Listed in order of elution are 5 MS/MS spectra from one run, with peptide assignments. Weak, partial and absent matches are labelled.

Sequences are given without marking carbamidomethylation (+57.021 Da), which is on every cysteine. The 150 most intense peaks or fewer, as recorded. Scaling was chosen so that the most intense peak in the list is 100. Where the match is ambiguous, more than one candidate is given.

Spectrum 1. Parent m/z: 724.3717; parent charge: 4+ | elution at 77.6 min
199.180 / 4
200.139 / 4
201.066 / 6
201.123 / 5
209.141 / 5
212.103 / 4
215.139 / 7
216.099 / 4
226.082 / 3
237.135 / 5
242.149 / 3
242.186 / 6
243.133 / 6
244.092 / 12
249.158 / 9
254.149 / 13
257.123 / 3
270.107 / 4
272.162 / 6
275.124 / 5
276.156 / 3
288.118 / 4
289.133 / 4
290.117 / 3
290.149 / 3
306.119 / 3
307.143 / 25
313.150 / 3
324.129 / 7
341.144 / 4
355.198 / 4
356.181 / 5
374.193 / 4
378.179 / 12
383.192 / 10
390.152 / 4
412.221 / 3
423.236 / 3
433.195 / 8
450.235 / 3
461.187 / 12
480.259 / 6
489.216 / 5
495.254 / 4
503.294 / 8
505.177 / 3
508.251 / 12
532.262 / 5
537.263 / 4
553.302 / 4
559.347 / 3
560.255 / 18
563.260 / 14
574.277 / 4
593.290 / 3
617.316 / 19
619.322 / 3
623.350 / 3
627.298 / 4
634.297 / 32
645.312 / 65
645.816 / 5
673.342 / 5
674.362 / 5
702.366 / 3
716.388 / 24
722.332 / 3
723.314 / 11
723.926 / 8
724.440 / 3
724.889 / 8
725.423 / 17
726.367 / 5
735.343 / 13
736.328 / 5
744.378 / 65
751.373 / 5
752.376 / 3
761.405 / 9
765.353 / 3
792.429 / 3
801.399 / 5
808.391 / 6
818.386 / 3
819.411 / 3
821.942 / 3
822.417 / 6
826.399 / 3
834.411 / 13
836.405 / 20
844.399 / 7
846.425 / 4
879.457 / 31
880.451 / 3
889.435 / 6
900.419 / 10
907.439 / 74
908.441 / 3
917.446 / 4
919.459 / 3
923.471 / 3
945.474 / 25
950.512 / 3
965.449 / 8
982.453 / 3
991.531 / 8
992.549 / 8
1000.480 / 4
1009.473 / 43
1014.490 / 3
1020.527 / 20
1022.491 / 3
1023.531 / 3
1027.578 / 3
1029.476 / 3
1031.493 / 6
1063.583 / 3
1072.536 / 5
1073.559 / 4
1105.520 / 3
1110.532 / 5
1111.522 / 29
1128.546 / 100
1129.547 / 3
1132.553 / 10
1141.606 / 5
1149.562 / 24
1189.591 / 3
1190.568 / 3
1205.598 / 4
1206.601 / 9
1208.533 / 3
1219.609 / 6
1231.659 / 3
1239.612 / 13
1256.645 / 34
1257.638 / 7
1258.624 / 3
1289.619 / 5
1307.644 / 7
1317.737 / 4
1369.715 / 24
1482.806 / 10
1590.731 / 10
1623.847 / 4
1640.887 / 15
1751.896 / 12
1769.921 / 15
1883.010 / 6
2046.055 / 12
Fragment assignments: no assignments
Suggested sequence: none found

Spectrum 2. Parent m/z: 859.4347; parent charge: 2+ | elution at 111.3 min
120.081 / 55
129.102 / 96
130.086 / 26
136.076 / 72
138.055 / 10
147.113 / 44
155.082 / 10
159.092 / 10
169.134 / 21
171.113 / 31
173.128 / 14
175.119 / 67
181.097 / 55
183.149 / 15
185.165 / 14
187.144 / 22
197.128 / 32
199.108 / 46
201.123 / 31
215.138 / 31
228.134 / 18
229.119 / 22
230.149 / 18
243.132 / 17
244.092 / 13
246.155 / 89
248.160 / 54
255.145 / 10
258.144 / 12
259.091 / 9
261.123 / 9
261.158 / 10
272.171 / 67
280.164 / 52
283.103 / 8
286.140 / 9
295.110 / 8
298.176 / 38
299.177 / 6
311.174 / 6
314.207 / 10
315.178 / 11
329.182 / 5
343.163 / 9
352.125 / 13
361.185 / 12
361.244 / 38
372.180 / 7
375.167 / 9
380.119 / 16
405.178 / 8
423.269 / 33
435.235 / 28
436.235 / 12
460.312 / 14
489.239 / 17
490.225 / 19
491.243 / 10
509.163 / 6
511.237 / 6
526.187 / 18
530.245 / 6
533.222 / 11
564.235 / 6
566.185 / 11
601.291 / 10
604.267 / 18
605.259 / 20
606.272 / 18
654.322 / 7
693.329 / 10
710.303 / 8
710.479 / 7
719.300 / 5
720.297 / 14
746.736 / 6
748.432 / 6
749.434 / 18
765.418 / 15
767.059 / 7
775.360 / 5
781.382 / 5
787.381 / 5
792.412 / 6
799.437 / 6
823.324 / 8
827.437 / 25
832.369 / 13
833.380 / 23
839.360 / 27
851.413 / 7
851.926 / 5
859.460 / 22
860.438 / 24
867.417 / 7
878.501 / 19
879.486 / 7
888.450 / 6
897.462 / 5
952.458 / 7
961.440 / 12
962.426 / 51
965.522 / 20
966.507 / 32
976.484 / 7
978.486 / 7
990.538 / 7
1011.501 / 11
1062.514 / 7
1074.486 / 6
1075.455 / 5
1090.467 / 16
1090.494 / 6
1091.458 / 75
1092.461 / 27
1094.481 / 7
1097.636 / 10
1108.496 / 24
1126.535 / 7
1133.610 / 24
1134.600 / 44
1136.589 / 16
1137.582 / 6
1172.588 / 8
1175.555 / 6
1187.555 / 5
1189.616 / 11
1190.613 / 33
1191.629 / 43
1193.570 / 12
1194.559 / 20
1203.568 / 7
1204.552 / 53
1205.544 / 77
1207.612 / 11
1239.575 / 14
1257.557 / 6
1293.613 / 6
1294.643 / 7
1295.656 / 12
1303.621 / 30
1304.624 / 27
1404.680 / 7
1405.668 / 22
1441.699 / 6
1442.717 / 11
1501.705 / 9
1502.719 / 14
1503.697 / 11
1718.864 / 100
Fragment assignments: y1 147.113, y2 248.160, y3 361.244, y4 460.312, y7 765.418, y8 878.501, y10 1136.589, y11 1207.612, y12 1294.643, b7 839.360, b11 1257.557, y1-H2O 129.102, y1-NH3 130.086, y2-H2O 230.149, y11-H2O 1189.616, b7-CH4SO 775.360, b8-CH4SO 888.450, b9-H2O++ 511.237, b10-CH4SO 1062.514, b10-H2O 1108.496, imm. F 120.081, y10 13C 1137.582, y11-H2O 13C 1190.613, y12 13C 1295.656
Suggested sequence: KM[Oxidation]FSAEEISSMVLTK picked at isotope +1 99%

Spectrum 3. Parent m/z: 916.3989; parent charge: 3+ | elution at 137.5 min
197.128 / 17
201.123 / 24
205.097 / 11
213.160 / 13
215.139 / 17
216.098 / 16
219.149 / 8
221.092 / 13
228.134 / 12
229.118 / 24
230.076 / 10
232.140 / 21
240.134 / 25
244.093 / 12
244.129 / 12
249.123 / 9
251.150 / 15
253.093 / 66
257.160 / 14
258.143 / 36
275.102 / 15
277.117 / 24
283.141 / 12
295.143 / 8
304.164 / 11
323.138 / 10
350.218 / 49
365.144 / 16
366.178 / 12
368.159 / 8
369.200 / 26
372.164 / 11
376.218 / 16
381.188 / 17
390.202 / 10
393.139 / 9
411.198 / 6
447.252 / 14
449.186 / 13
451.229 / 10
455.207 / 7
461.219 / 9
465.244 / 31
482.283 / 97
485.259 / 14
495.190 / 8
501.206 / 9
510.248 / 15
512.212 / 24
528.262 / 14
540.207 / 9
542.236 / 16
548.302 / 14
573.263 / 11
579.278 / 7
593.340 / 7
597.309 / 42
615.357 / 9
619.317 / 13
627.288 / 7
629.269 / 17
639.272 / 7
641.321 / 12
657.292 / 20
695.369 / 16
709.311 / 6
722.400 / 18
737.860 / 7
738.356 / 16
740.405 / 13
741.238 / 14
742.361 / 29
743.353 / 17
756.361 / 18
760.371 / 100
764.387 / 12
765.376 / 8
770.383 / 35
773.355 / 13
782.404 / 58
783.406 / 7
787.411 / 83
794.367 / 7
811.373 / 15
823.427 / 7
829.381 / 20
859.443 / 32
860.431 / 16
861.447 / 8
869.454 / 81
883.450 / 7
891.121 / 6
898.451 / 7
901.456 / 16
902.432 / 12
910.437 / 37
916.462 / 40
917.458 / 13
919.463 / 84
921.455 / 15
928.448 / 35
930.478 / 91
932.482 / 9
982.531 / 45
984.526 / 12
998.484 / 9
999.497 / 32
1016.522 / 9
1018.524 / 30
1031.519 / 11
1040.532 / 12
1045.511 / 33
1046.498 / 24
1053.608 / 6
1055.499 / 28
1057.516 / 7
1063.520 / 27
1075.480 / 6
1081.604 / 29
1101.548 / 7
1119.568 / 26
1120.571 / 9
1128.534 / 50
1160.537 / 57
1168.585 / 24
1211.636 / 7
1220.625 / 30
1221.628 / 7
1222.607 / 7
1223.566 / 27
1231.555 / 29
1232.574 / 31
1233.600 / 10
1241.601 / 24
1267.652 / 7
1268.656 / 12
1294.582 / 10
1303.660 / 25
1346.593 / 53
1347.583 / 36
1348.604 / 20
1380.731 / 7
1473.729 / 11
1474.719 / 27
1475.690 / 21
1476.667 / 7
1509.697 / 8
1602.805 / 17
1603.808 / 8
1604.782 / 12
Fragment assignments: y2 232.140, y3 369.200, y4 482.283, y5 597.309, y6 760.371, y7 859.443, y8 930.478, y9 1045.511, y10 1160.537, y11 1231.555, y12 1346.593, y13++ 737.860, b4 393.139, b5 540.207, b6 639.272, y6-H2O 742.361, y6-NH3 743.353, a4 365.144, a5 512.212, int. GFV 304.164, int. DLH 366.178, int. YGF 368.159
Suggested sequence: N[Deamidated]GYGFVEFDNEKDADDAVYDLHGR 50%; else NGYGFVEFDN[Deamidated]EKDADDAVYDLHGR 10%
These differ only in where the modification sits.

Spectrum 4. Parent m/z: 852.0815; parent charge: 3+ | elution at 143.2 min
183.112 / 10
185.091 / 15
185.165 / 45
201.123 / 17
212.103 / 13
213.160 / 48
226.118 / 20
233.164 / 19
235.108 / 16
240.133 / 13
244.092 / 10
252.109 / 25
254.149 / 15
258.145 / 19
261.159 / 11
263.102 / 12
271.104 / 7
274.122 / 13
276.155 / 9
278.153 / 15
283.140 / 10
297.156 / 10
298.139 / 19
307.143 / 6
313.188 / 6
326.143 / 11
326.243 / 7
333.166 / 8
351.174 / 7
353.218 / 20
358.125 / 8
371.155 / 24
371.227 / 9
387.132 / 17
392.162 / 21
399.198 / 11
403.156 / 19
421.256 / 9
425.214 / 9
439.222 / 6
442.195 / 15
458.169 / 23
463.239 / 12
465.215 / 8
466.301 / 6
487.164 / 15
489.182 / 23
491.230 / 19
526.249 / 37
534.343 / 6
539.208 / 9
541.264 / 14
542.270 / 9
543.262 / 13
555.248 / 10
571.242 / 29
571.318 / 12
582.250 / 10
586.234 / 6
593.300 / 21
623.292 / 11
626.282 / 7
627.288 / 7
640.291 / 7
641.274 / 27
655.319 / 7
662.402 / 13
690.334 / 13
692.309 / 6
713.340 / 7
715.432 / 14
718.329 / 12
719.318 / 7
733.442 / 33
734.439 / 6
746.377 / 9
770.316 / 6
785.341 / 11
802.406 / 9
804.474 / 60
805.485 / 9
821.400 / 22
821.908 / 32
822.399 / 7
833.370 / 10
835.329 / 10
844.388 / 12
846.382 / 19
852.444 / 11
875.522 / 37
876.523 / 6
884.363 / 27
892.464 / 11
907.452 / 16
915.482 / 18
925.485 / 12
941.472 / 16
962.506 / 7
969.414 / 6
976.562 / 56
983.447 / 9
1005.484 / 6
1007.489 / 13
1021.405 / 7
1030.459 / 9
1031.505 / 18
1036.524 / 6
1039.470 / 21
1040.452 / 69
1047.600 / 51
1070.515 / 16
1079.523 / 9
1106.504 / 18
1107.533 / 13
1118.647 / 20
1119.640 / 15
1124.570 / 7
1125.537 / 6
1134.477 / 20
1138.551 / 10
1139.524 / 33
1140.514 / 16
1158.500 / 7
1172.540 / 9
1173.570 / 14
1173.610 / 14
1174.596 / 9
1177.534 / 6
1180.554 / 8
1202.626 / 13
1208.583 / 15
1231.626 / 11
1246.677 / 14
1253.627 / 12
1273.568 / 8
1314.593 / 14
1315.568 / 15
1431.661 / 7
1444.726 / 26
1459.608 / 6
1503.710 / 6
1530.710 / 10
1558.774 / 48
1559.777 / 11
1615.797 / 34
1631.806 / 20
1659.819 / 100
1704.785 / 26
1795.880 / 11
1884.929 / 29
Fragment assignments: y2 276.155, y3 439.222, y4 526.249, y5 641.274, y6 770.316, y7 884.363, y9 1040.452, y10 1139.524, b2 213.160, b3 326.243, b10 925.485, y2-H2O 258.145, y21-NH3++ 1106.504, b5-H2O 466.301, a2 185.165
Suggested sequence: VIISAPSADAPM[Oxidation]FVVGVNEN[Deamidated]SYEK 70%; else VIISAPSADAP[Oxidation]MFVVGVNEN[Deamidated]SYEK 10%
These differ only in where the modification sits.

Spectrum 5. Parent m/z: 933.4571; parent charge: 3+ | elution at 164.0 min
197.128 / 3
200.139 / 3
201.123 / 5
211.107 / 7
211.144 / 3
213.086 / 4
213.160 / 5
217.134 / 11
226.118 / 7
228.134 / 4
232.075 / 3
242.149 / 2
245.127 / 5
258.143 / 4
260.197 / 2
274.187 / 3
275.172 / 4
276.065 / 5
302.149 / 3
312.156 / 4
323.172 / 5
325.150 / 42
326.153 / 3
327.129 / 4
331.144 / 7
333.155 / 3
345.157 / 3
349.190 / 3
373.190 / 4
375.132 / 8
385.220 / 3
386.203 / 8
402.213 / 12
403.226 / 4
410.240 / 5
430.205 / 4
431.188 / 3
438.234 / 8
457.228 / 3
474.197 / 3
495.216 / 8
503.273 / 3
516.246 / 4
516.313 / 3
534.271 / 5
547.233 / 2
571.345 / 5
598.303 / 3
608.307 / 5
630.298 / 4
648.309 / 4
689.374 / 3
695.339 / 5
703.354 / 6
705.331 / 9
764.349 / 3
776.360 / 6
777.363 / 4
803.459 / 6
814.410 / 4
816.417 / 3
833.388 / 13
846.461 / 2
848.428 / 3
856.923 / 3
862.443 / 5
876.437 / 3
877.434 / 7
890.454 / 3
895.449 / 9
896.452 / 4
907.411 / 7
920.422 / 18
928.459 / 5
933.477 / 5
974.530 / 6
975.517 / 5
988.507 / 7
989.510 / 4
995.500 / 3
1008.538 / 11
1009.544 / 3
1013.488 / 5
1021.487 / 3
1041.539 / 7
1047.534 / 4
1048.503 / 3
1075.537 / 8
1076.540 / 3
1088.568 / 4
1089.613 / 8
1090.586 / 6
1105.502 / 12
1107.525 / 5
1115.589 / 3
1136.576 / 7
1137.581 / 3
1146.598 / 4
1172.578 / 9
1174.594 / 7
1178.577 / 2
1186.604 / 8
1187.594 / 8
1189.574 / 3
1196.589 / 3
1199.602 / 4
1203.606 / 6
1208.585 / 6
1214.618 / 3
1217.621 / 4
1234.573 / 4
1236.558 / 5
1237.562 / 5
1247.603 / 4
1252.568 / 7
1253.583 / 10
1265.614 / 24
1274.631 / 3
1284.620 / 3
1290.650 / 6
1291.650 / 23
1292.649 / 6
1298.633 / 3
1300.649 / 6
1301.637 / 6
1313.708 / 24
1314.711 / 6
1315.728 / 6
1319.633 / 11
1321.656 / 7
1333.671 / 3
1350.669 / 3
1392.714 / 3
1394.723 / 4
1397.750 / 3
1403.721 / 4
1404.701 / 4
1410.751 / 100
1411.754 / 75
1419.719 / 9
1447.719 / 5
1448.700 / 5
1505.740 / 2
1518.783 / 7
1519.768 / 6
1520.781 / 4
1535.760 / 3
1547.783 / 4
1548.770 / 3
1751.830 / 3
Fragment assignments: y4 534.271, y5 648.309, y6 705.331, y7 776.360, y8 833.388, y9 920.422, y11 1105.502, y12 1252.568, b3 226.118, b4 373.190, b5 430.205, b9 974.530, b11 1186.604, b12 1300.649, b13 1447.719, b20++ 1047.534, y2-H2O 200.139, y2-NH3 201.123, y3-H2O 402.213, y12-H2O 1234.573, a13 1419.719, y7 13C 777.363
Suggested sequence: AGPFGQLFRPDNFVFGQSGAGNNW[Oxidation]AK 70%

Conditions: Organism: Schistosoma mansoni. The sample: material: male posterior third (back end); time: adult, 45 days after mouse infection; sex: male. Proteolysis was carried out with trypsin.